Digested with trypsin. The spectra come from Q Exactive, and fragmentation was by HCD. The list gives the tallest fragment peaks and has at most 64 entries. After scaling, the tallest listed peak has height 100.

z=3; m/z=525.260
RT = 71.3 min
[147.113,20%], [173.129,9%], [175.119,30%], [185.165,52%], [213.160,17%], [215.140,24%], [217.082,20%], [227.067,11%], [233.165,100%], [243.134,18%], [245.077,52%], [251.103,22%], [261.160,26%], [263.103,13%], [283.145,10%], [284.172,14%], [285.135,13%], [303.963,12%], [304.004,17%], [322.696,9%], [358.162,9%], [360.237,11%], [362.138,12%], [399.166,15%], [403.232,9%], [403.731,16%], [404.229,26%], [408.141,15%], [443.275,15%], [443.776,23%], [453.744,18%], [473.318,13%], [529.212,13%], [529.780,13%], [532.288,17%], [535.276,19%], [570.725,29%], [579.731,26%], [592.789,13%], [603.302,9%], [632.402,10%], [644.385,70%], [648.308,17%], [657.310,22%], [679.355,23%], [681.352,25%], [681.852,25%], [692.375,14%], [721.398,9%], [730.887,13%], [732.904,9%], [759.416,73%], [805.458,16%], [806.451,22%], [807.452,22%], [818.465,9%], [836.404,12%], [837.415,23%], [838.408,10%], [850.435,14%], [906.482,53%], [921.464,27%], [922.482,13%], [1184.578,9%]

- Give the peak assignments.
  y1 +R: 175.119
y2 +K[Carbamidomethyl]: 360.237
y3 +L: 473.318
y5 +GN: 644.385
y5(2+): 322.696
y6 +D: 759.416
y7 +F: 906.482
y7(2+): 453.744
y8(2+) +Y: 535.276
y9 +D: 1184.578
y9(2+): 592.789
y10(2+) +E: 657.310
b2 +FL: 261.160
y10-H2O(2+): 648.308
a2: 233.165
int(LED): 358.162
int(EDY): 408.141

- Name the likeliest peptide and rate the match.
    FLEDYFDGNLK[Carbamidomethyl]R, 90%